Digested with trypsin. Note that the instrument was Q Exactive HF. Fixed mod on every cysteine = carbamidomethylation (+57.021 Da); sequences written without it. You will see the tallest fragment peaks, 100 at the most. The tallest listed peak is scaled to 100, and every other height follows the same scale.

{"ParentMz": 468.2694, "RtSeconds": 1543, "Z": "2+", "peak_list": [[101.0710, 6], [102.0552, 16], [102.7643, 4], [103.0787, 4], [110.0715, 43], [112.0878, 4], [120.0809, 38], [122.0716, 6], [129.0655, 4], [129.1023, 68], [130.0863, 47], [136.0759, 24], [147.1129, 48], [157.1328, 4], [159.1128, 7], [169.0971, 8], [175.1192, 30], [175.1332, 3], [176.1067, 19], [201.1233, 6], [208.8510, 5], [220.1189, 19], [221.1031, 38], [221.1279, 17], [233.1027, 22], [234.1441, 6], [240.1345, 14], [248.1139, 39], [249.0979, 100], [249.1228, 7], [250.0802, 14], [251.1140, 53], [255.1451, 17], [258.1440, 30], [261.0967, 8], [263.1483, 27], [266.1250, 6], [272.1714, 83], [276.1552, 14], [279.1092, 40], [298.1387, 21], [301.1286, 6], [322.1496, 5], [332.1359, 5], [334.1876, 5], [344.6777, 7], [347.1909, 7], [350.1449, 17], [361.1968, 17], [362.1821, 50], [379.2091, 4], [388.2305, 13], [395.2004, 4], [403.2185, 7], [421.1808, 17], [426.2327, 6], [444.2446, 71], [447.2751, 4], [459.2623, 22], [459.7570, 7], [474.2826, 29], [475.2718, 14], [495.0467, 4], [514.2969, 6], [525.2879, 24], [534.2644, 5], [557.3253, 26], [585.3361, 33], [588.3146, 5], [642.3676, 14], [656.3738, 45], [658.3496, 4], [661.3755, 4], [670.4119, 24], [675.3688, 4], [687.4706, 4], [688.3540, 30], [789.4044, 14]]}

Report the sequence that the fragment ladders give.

The neutral mass is 934.524 Da for the 2+ precursor at m/z 468.2694.

Here is the y series, read from the C-terminus and starting from water plus a proton (19.018):
y1 147.1129: +128.0951 = K
y2 276.1552: +129.0423 = E
y3 347.1909: +71.0357 = A
y4 444.2446: +97.0537 = P
y5 557.3253: +113.0807 = L/I
y6 670.4119: +113.0866 = L/I
Taking the last y ion from MH+ leaves 265.12 = possibly H + Q

The b-ion series, read from the N-terminus, with a start of 1.007 (one proton):
b2 266.1250: +265.1177 = possibly H + Q
b3 379.2091: +113.0841 = L/I

These steps get as far as <265.1177>LLPAEK, leaving the gaps open. L stands for leucine or isoleucine, which have the same mass.

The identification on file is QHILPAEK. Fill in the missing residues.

265.1177: QH, 265.117 by calculation
The whole peptide comes to 934.524 Da, against 934.524 measured.

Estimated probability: 99%
Labelled peaks:
- b2-NH3, 249.0979
- y4, 444.2446
- y1-H2O, 129.1023
- b3-NH3, 362.1821
- y1, 147.1129
- y1-NH3, 130.0863
- imm H, 110.0715
- b2-H2O, 248.1139
- y2-H2O, 258.1440
- b4-H2O, 474.2826
- y5, 557.3253
- y6, 670.4119
- prec-H2O^2, 459.2623
- internal PAE, 298.1387
- b3-H2O, 361.1968
- imm E, 102.0552
- y2, 276.1552
- b6-H2O, 642.3676
- b4-NH3, 475.2718
- internal PA, 169.0971
- y3, 347.1909
- prec-NH3^2, 459.7570
- a1, 101.0710
- y4-H2O, 426.2327
- b2, 266.1250
- b3, 379.2091